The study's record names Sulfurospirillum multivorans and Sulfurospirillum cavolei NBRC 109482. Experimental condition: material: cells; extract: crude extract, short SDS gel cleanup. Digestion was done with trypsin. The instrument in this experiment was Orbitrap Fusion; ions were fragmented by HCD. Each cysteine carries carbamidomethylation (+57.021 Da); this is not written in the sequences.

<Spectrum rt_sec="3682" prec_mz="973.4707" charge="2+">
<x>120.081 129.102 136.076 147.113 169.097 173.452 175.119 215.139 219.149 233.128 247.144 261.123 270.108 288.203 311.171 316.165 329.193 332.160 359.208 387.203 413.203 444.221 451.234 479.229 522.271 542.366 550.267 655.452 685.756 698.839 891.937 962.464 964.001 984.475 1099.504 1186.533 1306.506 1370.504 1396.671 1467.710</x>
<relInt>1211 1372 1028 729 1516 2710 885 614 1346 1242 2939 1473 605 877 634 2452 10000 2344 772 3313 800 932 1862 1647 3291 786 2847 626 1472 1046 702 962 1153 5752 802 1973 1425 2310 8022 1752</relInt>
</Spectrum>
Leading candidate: YPAFAPISDPTLNDDPGR 0.99
Modifications: none; Chemical formula: C87H128N22O29; Calculated monoisotopic mass: 1944.9218 Da; Intensity explained: 76%; Bond coverage: 11 of 17; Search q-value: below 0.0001; Protein: Peptidase (SMUL_2029, A0AA86AMJ3); Position in protein: 498-515; Protein's organism: Sulfurospirillum multivorans; Order not fixed by the main ion series: P6-I7, P10-D14, P16-G17
Fragment ions: {"120.081": "Imm-F", "136.076": "Imm-Y", "169.097": "int(PA)", "175.119": "y1+", "215.139": "int(TL)", "233.128": "a2+", "261.123": "b2+", "270.108": "int(DPG)", "316.165": "int(PAF)", "329.193": "y3+", "332.160": "b3+", "387.203": "int(PAFA)", "413.203": "int(PISD)", "444.221": "y4+", "451.234": "a4+", "479.229": "b4+", "522.271": "a5+", "550.267": "b5+", "698.839": "y13++", "891.937": "y17++", "962.464": "b9+", "984.475": "y9+", "1099.504": "y10+", "1186.533": "y11+", "1396.671": "y13+", "1467.710": "y14+"}